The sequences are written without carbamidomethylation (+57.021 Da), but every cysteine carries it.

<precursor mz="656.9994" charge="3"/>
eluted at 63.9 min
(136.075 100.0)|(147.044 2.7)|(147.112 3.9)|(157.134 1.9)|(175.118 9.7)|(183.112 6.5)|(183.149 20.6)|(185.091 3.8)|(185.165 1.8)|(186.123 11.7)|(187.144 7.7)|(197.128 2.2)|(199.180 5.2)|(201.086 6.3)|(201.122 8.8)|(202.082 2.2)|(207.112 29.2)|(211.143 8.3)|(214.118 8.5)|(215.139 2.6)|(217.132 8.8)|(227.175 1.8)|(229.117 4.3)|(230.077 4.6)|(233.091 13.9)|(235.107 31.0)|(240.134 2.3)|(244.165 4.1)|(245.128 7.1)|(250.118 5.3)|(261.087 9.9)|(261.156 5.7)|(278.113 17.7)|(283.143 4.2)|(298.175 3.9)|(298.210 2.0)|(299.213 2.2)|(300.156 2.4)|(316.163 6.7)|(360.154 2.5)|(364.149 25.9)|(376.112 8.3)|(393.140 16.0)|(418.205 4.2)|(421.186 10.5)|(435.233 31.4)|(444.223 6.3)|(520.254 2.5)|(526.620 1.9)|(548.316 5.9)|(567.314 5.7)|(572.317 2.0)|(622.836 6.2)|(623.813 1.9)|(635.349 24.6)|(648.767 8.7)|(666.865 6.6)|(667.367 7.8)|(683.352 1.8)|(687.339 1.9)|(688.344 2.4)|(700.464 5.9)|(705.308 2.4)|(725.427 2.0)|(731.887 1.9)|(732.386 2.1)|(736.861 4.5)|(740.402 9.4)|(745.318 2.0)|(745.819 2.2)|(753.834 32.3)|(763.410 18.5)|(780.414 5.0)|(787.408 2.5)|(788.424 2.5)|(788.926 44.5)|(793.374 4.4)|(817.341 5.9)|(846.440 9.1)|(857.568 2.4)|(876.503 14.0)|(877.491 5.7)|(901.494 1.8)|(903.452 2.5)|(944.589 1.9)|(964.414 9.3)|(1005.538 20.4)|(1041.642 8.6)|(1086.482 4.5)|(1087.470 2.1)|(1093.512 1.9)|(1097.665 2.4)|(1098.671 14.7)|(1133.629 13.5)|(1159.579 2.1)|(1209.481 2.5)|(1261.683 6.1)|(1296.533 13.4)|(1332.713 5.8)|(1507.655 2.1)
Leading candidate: YNDPFAQKELQSLPYR (0.99)
Modifications: none | Mass error: +1.1 ppm | Share of listed intensity explained: 58% | Neutral mass: 1967.976 Da
Labelled peaks: {"175.118": "y1", "435.233": "y3", "548.316": "y4", "635.349": "y5", "763.410": "y6", "876.503": "y7", "1005.538": "y8", "1133.629": "y9", "567.314": "y9^2+", "1261.683": "y10", "1332.713": "y11", "666.865": "y11^2+", "740.402": "y12^2+", "788.926": "y13^2+", "846.440": "y14^2+", "903.452": "y15^2+", "278.113": "b2", "393.140": "b3", "418.205": "y3-NH3", "622.836": "y10-NH3^2+", "731.887": "y12-NH3^2+", "780.414": "y13-NH3^2+", "261.087": "b2-NH3", "376.112": "b3-NH3", "250.118": "a2", "183.112": "int. SL-H2O", "183.149": "int. LP-CO", "201.122": "int. SL", "202.082": "int. ND-CO", "211.143": "int. LP", "217.132": "int. PF-CO", "230.077": "int. ND", "245.128": "int. PF", "298.175": "int. SLP", "316.163": "int. PFA", "360.154": "int. DPF", "444.223": "int. PFAQ", "572.317": "int. PFAQK", "136.075": "imm Y", "667.367": "y11^2+ M+1", "732.386": "y12-NH3^2+ M+1"}
Probably mixed in: YAEVPISNMFCHVCNK (3+, m/z 656.96): y1 147.112, b2 235.107, y2 261.156, b3 364.149, y3 421.186, y4 520.254, y6 817.341, y7 964.414, y10 1296.533

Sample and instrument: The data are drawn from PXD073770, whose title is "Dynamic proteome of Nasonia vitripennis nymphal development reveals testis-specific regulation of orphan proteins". This sample is of Nasonia vitripennis origin. The protein sample was treated with trypsin for digestion. Spectra were acquired on Q Exactive HF.